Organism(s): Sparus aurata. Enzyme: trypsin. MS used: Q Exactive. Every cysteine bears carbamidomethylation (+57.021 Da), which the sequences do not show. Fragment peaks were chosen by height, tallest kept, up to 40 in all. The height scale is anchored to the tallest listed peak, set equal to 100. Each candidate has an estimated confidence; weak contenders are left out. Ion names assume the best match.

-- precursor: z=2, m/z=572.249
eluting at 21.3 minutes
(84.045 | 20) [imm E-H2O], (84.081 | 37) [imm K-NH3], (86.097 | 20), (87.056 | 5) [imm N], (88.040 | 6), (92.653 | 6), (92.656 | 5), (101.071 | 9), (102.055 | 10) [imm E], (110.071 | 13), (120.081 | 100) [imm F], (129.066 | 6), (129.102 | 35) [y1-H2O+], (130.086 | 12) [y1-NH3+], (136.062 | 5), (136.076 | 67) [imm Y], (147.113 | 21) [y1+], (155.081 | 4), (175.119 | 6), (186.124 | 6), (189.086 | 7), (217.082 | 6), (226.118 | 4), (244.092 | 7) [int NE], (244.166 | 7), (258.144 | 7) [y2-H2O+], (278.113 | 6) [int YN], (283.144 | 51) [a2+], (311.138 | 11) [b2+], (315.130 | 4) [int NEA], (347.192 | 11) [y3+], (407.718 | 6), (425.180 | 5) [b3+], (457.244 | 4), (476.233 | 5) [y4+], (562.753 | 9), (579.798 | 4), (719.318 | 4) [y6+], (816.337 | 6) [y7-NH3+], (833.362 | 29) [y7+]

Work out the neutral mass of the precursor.
Multiplying (m/z − 1.00728) by 2 gives a neutral mass of 1142.483 Da.

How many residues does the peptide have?
A total of 9 residues.

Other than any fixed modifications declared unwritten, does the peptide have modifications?
The answer is no.

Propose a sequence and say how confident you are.
FYNENEAEK
Reliability: firm, 99%

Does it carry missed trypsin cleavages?
No missed sites.

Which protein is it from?
ubiquitinyl hydrolase 1 (USP11, A0A671YQR4), residues 764 to 772.

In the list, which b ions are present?
b2 and b3.

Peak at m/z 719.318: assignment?
The ion at m/z 719.318 is y6+, corresponding to the last 6 residues (ENEAEK), charge 1+.